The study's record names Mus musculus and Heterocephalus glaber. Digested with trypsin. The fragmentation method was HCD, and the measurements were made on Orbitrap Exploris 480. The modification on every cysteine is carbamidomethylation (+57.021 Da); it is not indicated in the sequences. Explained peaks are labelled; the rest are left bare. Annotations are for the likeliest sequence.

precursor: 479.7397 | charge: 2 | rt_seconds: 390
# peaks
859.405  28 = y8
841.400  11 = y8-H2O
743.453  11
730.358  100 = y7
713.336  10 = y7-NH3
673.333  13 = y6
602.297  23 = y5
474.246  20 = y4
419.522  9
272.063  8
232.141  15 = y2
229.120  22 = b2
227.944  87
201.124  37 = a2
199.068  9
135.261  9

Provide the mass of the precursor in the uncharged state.
The expression (m/z − 1.00728) × 2 evaluates to 957.465 Da.

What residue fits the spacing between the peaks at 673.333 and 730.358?
The gap amounts to 57.025; the matching residue is glycine (G) at residue mass 57.021.

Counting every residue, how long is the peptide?
9 residues.

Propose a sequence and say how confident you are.
VEGAQNQGR
How sure: 99%